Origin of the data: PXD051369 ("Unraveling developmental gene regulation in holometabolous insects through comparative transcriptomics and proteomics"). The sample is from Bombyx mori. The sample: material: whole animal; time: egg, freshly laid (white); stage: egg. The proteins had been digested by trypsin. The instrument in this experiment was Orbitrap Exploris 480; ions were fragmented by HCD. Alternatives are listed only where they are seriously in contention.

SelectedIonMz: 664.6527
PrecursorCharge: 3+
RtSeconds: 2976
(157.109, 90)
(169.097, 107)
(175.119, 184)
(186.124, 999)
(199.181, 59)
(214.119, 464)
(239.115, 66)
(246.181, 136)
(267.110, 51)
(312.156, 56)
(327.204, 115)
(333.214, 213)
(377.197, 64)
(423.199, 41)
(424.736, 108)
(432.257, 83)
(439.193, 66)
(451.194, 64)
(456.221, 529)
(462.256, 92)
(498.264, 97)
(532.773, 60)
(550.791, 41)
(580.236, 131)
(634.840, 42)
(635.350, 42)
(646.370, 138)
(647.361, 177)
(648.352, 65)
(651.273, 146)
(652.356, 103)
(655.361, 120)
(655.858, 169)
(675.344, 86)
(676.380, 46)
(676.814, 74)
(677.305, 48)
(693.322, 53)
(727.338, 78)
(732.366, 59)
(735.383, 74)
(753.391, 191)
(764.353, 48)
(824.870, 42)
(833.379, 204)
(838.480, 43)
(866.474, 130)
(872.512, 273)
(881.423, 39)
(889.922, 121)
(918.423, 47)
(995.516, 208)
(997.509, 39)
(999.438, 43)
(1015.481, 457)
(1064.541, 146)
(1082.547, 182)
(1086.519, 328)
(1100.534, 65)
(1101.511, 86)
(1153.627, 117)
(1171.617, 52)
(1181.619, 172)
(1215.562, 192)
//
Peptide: NVLPDTHEAPNENEGTVR (0.99)
Matched intensity: 48% | Measured neutral mass: 1990.936 Da | Order not fixed by the main ion series: N1-V2, P4-D5, N11-E12, N13-E14, G15-V17
Marked peaks:
  157.109 y1-H2O
  169.097 internal AP
  175.119 y1
  186.124 a2
  214.119 b2
  239.115 internal TH
  267.110 internal HE
  327.204 b3
  432.257 y4
  439.193 internal THEA
  451.194 internal PDTH
  580.236 internal PDTHE
  651.273 internal PDTHEA
  675.344 y6
  676.814 y12^2+
  727.338 y13^2+
  824.870 y15-NH3^2+
  833.379 y15^2+
  889.922 y16^2+
  918.423 y8
  1015.481 y9
  1086.519 y10
  1215.562 y11
Another precursor seems to contribute: RPSDPVTIESVK (2+), giving y2 246.181, y3 333.214, b4 456.221, y4 462.256, b7 753.391, b8 866.474, y8 872.512, b9 995.516, b10 1082.547, y11 1171.617, b11 1181.619